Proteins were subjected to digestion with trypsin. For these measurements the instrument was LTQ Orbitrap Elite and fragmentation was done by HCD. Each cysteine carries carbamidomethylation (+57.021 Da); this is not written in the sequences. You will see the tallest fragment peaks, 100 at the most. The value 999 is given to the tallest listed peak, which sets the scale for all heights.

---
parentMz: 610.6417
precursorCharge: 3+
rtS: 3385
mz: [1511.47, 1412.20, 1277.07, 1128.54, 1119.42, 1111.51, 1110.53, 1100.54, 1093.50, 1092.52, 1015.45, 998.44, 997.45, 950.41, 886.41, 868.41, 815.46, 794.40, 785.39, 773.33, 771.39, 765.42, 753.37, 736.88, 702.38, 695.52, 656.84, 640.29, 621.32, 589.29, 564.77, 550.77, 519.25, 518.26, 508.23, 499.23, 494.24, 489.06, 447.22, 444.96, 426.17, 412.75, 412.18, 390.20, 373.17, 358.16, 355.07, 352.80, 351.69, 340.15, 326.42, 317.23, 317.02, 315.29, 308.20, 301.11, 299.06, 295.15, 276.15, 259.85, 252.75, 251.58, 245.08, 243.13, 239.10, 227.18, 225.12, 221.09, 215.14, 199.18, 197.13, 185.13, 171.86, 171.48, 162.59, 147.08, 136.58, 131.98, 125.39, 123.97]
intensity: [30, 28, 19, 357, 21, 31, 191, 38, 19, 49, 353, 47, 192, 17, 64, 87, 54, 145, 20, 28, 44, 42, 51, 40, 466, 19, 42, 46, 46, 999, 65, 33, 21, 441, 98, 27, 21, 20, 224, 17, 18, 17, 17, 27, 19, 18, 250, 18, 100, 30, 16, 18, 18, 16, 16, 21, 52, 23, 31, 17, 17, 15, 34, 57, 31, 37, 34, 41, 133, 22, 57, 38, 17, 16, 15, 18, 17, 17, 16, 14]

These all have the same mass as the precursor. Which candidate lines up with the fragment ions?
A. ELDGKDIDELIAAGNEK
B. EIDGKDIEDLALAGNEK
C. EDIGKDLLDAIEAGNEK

ELDGKDIDELIAAGNEK, option A. In terms of matched b and y ions, the counts are 21 for A, 17 for B and 9 for C.

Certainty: 99%
Interpreted peaks:
185.13  int. IA
199.18  int. LI-CO
215.14  a2
225.12  b2-H2O
227.18  int. LI
243.13  b2
245.08  int. DE
276.15  y2
295.15  y6 2+
301.11  int. GNE
340.15  b3-H2O
351.69  y7 2+
358.16  b3
373.17  y3-NH3
390.20  y3
447.22  y4
499.23  b9-H2O 2+
508.23  b9 2+
518.26  y5
564.77  b10 2+
589.29  y6
621.32  b11 2+
640.29  b6-H2O
656.84  b12 2+
702.38  y7
736.88  y14 2+
771.39  b7
785.39  y15-H2O 2+
794.40  y15 2+
815.46  y8
868.41  b8-H2O
886.41  b8
997.45  b9-H2O
998.44  b9-NH3
1015.45  b9
1100.54  a10
1110.53  b10-H2O
1111.51  b10-NH3
1128.54  b10